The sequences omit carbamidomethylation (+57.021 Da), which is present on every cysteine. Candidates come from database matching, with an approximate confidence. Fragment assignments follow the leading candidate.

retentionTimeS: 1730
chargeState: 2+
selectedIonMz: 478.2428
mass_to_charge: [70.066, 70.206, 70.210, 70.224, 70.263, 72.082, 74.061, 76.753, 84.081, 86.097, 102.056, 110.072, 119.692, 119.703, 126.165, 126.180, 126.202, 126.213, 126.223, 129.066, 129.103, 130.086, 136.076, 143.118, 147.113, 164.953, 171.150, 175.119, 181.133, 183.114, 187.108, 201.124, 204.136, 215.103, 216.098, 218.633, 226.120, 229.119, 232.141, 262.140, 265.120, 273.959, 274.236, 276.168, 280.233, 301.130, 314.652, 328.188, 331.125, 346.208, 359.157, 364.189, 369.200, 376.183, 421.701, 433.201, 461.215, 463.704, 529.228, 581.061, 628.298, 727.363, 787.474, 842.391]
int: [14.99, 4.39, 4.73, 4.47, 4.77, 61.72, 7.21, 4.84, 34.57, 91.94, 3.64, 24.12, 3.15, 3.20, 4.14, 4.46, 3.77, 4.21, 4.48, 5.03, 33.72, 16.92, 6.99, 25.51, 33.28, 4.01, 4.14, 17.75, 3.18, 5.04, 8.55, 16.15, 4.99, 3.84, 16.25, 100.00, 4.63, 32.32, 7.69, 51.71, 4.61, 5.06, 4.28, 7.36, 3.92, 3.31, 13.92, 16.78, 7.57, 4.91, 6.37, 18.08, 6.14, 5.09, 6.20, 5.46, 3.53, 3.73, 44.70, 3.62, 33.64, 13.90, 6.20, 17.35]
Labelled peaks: 175.119 [y1 +R], 232.141 [y2 +G], 369.200 [y3 +H], 529.228 [y4 +C], 265.120 [y4++], 628.298 [y5 +V], 314.652 [y5++], 727.363 [y6 +V], 364.189 [y6++], 842.391 [y7 +D], 421.701 [y7++], 229.119 [b2 +ID], 328.188 [b3 +V], 201.124 [a2], 187.108 [internal DV-CO], 215.103 [internal DV], 72.082 [V immonium], 86.097 [L/I immonium], 110.072 [H immonium]
Best match: IDVVCHGR
ID confidence: 99%
Mods: only the fixed ones | Calculated monoisotopic mass: 954.4705 Da | Precursor mass error: +0.5 ppm | Source protein: ethanolamine-phosphate cytidylyltransferase (Pect, Q9VK25)

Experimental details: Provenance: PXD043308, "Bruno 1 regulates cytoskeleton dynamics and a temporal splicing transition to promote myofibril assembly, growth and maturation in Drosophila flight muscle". The sample was obtained from Drosophila melanogaster. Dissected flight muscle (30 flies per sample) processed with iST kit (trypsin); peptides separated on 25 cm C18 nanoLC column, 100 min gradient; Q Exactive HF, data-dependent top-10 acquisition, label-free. Experimental condition: material: flight muscle. The digest was prepared with trypsin. Which instrument and fragmentation? Q Exactive HF and HCD.